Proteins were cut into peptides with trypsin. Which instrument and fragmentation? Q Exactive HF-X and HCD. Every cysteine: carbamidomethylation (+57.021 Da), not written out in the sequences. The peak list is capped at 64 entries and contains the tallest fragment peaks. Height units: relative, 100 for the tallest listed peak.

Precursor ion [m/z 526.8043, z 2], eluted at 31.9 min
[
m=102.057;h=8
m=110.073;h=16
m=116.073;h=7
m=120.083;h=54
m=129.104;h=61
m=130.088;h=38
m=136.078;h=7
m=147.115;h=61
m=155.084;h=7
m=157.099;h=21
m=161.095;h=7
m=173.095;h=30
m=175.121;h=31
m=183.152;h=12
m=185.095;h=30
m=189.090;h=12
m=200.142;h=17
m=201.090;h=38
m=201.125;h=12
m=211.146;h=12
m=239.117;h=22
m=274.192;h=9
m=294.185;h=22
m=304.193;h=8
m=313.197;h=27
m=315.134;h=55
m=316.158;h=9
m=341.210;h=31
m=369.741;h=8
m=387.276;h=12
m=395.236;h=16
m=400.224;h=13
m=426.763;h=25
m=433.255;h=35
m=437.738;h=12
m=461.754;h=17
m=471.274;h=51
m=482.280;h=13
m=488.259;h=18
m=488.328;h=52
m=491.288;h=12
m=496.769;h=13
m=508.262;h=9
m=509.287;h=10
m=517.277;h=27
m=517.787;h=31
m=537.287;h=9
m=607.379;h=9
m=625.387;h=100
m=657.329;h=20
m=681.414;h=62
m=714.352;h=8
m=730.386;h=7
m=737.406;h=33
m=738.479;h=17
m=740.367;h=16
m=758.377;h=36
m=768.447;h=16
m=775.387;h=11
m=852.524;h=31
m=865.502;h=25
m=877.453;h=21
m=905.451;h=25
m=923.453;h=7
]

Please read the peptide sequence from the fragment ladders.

Since the precursor at m/z 526.8043 has charge 2+, its neutral mass is 1051.594 Da.

In the y series, reading runs from the C-terminus and begins at water plus a proton (19.018):
y1 175.121: +156.103 = R
y2 274.192: +99.071 = V
y3 387.276: +113.084 = L/I
y4 488.328: +101.052 = T
y5 625.387: +137.059 = H
y6 738.479: +113.092 = L/I
y7 852.524: +114.045 = N
Step from the final y ion to the whole peptide (MH+): 200.08 = maybe A + E; order not shown

Starting from a proton (1.007), the b series reads from the N-terminus:
b2 201.090: +200.083 = maybe A + E; order not shown
b3 315.134: +114.044 = N

Reading, N- to C-terminus: (200.083 Da)NLHTLVR (unresolved stretches are given as masses). Any L could be I.

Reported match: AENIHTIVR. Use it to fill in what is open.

200.083 Da is AE, whose residues add up to 200.080.
Calculated mass 1051.577 Da; observed 1051.594 Da.

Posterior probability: 0.99
Assignments:
  625.39 y5
  315.13 b3
  488.33 y4
  201.09 b2
  175.12 y1
  852.52 y7
  173.10 a2
  313.20 y5^2+
  426.76 y7^2+
  738.48 y6
  110.07 imm H
  482.28 y8-H2O^2+
  387.28 y3
  491.29 y8^2+
  607.38 y5-H2O
  274.19 y2
  102.06 imm E
  304.19 y5-H2O^2+
  369.74 y6^2+
Likely interfering peptide: ERIEETFK, charge 2, m/z 526.28; its peaks: y1 147.12, y2 294.19, y3 395.24, b5 657.33, b6 758.38, b7 905.45